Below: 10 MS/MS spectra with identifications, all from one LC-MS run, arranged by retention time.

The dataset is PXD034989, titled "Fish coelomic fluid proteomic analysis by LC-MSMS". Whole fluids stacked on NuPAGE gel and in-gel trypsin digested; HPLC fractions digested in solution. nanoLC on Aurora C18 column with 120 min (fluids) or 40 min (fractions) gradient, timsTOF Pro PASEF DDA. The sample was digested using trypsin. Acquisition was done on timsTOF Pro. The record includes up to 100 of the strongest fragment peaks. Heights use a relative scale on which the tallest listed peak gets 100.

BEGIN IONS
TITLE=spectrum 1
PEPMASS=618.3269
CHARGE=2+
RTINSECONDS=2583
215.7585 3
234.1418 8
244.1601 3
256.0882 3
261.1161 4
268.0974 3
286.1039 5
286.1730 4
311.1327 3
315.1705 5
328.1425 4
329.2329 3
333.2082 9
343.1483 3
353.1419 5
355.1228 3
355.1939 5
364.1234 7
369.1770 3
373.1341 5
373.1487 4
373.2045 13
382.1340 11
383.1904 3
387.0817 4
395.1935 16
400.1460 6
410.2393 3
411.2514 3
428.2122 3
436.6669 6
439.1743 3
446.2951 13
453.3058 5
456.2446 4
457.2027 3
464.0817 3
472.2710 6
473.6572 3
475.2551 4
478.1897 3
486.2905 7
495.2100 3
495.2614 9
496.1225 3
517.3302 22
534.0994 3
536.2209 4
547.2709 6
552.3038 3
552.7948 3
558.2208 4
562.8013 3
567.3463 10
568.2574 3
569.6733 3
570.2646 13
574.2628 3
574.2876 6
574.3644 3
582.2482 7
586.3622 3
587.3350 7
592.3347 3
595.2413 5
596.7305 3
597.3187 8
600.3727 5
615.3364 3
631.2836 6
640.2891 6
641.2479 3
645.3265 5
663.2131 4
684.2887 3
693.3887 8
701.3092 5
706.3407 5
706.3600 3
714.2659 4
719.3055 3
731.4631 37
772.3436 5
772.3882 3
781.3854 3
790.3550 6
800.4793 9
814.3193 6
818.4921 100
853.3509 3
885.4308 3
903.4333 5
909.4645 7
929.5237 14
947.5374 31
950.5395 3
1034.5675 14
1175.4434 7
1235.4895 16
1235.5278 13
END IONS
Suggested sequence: GGSSESITALVSK [0.99]
Molecular formula: C51H90N14O21
Precursor error: -1.0 ppm
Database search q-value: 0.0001
Protein match: Complement component C8 beta chain (LOC116045616, A0A8D0AA01)
Peak assignments: 234.1418 y2; 286.1730 internal-ITA; 333.2082 y3; 373.2045 internal-SITA; 400.1460 b5-H2O; 446.2951 y4; 517.3302 y5; 552.3038 y11-H2O^2; 552.7948 y11-NH3^2; 600.3727 y6-H2O; 701.3092 b8-H2O; 719.3055 b8; 731.4631 y7; 772.3436 b9-H2O; 790.3550 b9; 800.4793 y8-H2O; 818.4921 y8; 885.4308 b10-H2O; 903.4333 b10; 929.5237 y9-H2O; 947.5374 y9; 1034.5675 y10

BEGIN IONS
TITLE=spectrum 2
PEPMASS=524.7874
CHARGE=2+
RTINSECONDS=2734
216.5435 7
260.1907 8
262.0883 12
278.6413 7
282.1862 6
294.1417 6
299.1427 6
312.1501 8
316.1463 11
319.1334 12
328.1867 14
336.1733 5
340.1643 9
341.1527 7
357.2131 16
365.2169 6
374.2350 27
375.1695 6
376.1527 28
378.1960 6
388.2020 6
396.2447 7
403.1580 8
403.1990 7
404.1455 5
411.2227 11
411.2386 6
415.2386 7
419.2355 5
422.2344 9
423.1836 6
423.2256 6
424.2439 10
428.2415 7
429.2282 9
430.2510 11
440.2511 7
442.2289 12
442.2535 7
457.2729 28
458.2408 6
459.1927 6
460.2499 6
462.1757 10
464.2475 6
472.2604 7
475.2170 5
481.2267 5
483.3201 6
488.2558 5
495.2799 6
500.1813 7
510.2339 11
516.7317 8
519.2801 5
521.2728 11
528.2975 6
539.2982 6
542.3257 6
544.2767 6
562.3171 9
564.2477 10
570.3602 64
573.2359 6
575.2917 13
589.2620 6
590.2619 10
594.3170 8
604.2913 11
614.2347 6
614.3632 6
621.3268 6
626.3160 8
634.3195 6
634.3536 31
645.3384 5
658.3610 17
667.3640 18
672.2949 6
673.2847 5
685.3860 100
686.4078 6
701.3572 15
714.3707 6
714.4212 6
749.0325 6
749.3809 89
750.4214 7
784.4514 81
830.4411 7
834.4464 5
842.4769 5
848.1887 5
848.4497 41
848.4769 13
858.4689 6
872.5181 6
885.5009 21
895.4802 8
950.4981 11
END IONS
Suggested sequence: VTVDLM(ox)NLK [0.99]
Molecular formula: C45H81N11O15S
Precursor error: -3.0 ppm
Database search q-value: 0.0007
Protein match: Thyroxine-binding globulin (A0A8D0DEA0)
Peak assignments: 260.1907 y2; 357.2131 y3-NH3; 374.2350 y3; 457.2729 y4-CH4SO; 521.2728 y4; 528.2975 b5; 570.3602 y5-CH4SO; 634.3536 y5; 685.3860 y6-CH4SO; 749.3809 y6; 784.4514 y7-CH4SO; 830.4411 y7-H2O; 848.4497 y7; 885.5009 y8-CH4SO

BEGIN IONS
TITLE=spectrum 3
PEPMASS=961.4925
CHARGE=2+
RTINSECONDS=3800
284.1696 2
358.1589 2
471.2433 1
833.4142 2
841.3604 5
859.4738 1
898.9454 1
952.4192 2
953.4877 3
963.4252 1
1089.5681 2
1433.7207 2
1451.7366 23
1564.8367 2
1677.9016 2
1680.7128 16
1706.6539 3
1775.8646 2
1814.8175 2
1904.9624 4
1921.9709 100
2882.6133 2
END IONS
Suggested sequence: DELLPHQETPAFFIHK [0.90]
Molecular formula: C90H132N22O25
Precursor error: -1.5 ppm
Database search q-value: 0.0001
Protein match: C3/C5 convertase (si:ch1073-280e3.1, A0A8C9ZQZ6)
Peak assignments: 284.1696 y2; 358.1589 b3; 471.2433 b4; 833.4142 b7; 859.4738 y7; 1089.5681 y9; 1433.7207 y12-H2O; 1451.7366 y12; 1677.9016 y14; 1775.8646 b15; 1921.9709 prec

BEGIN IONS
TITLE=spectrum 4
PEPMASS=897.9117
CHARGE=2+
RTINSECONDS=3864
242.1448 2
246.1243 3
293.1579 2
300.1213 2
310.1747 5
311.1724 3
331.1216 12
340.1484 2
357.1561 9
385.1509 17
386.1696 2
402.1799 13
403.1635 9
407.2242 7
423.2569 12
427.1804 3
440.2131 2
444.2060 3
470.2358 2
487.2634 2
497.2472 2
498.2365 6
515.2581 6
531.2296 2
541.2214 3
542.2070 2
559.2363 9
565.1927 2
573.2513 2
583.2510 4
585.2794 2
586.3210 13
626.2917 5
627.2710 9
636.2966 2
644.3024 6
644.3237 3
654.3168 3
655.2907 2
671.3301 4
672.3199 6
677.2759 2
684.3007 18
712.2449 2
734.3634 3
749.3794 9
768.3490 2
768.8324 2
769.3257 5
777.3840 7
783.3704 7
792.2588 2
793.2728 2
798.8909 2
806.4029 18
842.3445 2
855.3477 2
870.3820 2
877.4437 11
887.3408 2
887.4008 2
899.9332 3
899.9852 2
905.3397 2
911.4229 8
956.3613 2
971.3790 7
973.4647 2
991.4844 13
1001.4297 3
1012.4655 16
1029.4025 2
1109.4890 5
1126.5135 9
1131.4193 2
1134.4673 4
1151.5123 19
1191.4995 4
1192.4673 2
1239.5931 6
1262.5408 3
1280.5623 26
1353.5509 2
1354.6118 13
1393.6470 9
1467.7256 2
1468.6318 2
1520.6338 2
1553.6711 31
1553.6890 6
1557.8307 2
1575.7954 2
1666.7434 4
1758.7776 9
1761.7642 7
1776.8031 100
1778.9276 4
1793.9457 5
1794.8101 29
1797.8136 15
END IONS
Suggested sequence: QIC(cam)IEC(cam)NAGYYLYK [0.99]
Molecular formula: C80H119N19O24S2
Precursor error: -1.6 ppm
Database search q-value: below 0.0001
Peak assignments: 310.1747 y2; 385.1509 b3-NH3; 402.1799 b3; 403.1635 internal-C(cam)IE; 423.2569 y3; 440.2131 internal-YYL; 497.2472 b4-H2O; 498.2365 b4-NH3; 515.2581 b4; 586.3210 y4; 626.2917 b5-H2O; 627.2710 b5-NH3; 644.3024 b5; 749.3794 y5; 768.8324 y12-NH3^2; 806.4029 y6; 877.4437 y7; 991.4844 y8; 1029.4025 b9-NH3; 1151.5123 y9; 1191.4995 b10-H2O; 1192.4673 b10-NH3; 1262.5408 y10-H2O; 1280.5623 y10; 1393.6470 y11; 1468.6318 b12-NH3; 1553.6711 y12; 1666.7434 y13; 1794.8101 prec

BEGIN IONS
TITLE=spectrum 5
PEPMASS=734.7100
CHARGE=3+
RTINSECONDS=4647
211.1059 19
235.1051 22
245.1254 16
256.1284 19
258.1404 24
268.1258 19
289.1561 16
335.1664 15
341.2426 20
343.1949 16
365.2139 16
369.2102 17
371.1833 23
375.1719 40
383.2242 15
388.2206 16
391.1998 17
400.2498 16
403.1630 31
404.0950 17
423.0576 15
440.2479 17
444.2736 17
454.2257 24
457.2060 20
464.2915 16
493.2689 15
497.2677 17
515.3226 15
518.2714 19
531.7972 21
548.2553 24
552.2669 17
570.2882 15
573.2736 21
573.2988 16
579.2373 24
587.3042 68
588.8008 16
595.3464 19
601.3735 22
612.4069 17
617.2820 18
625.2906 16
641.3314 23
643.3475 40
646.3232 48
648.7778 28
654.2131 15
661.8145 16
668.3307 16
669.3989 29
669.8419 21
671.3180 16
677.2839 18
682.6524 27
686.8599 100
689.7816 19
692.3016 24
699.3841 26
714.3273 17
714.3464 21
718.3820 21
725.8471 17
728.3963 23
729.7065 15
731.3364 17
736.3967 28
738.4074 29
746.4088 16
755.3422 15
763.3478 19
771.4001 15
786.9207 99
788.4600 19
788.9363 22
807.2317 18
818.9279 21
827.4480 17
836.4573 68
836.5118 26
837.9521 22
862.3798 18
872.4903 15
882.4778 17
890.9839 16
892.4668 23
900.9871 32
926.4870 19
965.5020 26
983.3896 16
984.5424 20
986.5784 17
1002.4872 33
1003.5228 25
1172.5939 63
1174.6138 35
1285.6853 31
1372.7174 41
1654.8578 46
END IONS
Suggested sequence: (pyro)-QGAYQVTVSIGLDQIQHSFK [0.99]
Molecular formula: C99H152N26O31
Precursor error: -1.6 ppm
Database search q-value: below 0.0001
Peak assignments: 391.1998 internal-YQV; 403.1630 b4; 518.2714 y4; 643.3475 y11^2; 646.3232 y5; 686.8599 y12^2; 731.3364 b7; 736.3967 y13^2; 786.9207 y14^2; 827.4480 y15-H2O^2; 836.4573 y15^2; 1002.4872 y8; 1172.5939 y10; 1285.6853 y11; 1372.7174 y12; 1654.8578 y15-NH3

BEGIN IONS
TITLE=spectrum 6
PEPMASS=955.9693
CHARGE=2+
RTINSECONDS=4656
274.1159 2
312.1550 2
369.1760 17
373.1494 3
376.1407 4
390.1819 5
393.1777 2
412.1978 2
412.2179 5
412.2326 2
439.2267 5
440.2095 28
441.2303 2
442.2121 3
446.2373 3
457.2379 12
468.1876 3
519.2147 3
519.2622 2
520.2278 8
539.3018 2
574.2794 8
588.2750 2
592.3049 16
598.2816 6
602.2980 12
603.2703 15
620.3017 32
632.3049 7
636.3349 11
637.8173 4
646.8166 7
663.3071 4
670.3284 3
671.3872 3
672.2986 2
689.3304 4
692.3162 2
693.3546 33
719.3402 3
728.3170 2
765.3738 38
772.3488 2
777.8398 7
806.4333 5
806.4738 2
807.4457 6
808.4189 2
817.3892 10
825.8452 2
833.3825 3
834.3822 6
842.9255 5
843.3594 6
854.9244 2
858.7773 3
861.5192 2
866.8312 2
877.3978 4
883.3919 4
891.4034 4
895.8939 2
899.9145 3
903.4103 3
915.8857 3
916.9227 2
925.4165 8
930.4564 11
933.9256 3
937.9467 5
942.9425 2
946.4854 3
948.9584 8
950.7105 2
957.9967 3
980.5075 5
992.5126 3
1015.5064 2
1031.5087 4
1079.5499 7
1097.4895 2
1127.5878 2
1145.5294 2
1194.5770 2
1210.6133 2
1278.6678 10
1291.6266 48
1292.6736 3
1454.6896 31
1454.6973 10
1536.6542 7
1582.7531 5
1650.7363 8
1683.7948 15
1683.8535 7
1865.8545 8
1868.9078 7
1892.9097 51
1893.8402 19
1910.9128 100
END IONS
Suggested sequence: QVTGAYPDSWIGGFDAVK [0.99]
Molecular formula: C88H127N21O27
Precursor error: +1.6 ppm
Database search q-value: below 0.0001
Protein match: Ladderlectin-like (LOC116046619, A0A8D0D3J2)
Peak assignments: 312.1550 b3-NH3; 369.1760 b4-NH3; 393.1777 internal-TGAY; 439.2267 b5-H2O; 440.2095 b5-NH3; 457.2379 b5; 592.3049 a6; 602.2980 b6-H2O; 603.2703 b6-NH3; 620.3017 b6; 636.3349 y6; 693.3546 y7; 719.3402 y13-NH3^2; 806.4333 y8; 992.5126 y9; 1079.5499 y10; 1194.5770 y11; 1291.6266 y12; 1454.6973 y13; 1582.7531 y15; 1683.7948 y16; 1910.9128 prec
Likely also present: NFQELGQITIPAESFSK, charge 2, m/z 954.99; its peaks: 519.2147 b4; 632.3049 b5; 765.3738 y7; 1031.5087 b9

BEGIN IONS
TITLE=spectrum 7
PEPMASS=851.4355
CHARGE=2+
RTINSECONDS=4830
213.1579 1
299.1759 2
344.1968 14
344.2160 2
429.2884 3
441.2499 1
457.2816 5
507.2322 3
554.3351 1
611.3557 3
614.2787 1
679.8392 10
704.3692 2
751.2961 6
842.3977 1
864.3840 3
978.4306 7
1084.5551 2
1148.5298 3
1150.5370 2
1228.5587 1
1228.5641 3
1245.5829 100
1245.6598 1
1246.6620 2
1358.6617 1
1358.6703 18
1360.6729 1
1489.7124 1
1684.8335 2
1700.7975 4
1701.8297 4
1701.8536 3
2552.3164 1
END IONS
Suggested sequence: VLMLPGLNLEDC(cam)ATR [0.99]
Molecular formula: C72H124N20O23S2
Precursor error: -1.5 ppm
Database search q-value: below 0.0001
Protein match: Macrophage stimulating 1 (mst1, A0A8D0A2A7)
Peak assignments: 213.1579 b2; 344.1968 b3; 429.2884 a4; 457.2816 b4; 507.2322 y4; 554.3351 b5; 611.3557 b6; 679.8392 y12^2; 751.2961 y6; 864.3840 y7; 978.4306 y8; 1148.5298 y10; 1228.5641 y11-NH3; 1245.5829 y11; 1358.6703 y12; 1489.7124 y13; 1701.8536 prec

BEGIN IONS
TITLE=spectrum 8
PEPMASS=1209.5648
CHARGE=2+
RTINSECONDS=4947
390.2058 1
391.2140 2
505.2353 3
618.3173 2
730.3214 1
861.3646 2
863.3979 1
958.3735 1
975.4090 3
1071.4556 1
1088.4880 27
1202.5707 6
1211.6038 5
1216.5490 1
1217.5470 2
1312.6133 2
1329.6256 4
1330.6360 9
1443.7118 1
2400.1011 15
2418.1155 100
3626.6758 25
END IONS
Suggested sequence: GEALTEEMNIQLPENMIDGSAR [0.90]
Molecular formula: C99H164N28O38S2
Precursor error: -2.2 ppm
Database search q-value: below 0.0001
Protein match: Alpha-2-macroglobulin-like (LOC116039003, A0A8C9XGA6)
Peak assignments: 390.2058 y4; 505.2353 y5; 618.3173 y6; 730.3214 b7; 861.3646 b8; 863.3979 y8; 958.3735 b9-NH3; 975.4090 b9; 1071.4556 b10-NH3; 1088.4880 b10; 1202.5707 y11; 1216.5490 b11; 1217.5470 b11 M+1; 1312.6133 b12-NH3; 1329.6256 b12; 1330.6360 y12; 1443.7118 y13; 2418.1155 prec

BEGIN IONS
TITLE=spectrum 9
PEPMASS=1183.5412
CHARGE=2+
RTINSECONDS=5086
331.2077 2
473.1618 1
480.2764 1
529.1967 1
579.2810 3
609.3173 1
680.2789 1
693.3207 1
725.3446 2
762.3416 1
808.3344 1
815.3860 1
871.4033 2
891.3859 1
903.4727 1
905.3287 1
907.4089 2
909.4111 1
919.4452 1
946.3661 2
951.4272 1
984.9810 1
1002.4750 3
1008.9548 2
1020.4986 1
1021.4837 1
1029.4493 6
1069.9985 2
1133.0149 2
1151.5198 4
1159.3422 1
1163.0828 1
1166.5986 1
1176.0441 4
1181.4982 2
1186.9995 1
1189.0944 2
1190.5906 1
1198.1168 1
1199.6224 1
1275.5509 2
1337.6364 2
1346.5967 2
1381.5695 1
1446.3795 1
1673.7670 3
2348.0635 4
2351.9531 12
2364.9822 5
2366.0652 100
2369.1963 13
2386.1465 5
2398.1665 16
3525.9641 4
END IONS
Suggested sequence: TSYNLNDVLAVM(ox)GM(ox)TDMFGVR [0.85]
Molecular formula: C100H160N26O34S3
Precursor error: -3.1 ppm
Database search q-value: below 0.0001
Protein match: Thyroxine-binding globulin (LOC116062601, A0A8D0DAL9)
Peak assignments: 331.2077 y3; 579.2810 b5; 609.3173 y5; 693.3207 b6; 907.4089 b8; 1002.4750 b9-H2O; 1020.4986 b9; 1029.4493 y9; 1133.0149 y20^2; 1190.5906 b11; 1275.5509 y11; 1337.6364 b12; 1346.5967 y12; 1673.7670 y15; 2366.0652 prec

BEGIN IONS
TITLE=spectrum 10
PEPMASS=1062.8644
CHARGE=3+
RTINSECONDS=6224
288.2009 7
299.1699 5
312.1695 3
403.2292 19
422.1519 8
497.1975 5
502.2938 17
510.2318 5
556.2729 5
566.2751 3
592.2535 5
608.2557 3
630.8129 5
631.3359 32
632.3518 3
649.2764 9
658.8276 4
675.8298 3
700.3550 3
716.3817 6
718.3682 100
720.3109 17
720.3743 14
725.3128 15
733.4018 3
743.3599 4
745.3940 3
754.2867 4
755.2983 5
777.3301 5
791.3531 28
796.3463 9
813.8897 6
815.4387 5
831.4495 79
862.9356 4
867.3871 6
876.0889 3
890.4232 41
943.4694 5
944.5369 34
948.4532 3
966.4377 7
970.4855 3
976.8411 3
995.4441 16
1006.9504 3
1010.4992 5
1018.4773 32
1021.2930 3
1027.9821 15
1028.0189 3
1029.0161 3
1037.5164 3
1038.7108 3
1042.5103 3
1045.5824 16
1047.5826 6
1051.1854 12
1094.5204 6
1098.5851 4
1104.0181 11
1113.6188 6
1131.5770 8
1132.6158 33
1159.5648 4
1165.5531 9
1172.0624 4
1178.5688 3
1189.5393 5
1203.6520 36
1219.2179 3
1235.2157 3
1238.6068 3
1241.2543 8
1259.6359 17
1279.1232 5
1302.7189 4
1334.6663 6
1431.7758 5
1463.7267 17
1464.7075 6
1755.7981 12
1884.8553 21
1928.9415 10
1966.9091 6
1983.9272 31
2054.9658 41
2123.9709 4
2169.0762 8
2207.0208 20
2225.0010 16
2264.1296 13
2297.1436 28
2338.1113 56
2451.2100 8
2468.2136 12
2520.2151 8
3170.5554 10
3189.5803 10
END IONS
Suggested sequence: IFEGSDAAVQLQGFYEEVASTLLSEVDLR [0.99]
Molecular formula: C142H220N34O49
Precursor error: -1.7 ppm
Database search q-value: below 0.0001
Protein match: Inter-alpha-trypsin inhibitor heavy chain H3 (LOC116035245, A0A8C9YZJ4)
Peak assignments: 288.2009 y2; 299.1699 internal-AVQ; 403.2292 y3; 422.1519 internal-YEE; 497.1975 internal-GFYE; 502.2938 y4; 631.3359 y5; 649.2764 b6; 700.3550 y6-H2O; 716.3817 y13^2; 718.3682 y6; 720.3109 b7; 791.3531 b8; 831.4495 y7; 890.4232 b9; 944.5369 y8; 1018.4773 b10; 1045.5824 y9; 1131.5770 b11; 1132.6158 y10; 1203.6520 y11; 1259.6359 b12; 1302.7189 y12; 1431.7758 y13; 1463.7267 b14; 1755.7981 b16; 1884.8553 b17; 1966.9091 b18-NH3; 1983.9272 b18; 2054.9658 b19; 2123.9709 b20-H2O; 2169.0762 y19; 2225.0010 b21-H2O; 2297.1436 y20; 2338.1113 b22-H2O; 2451.2100 b23-H2O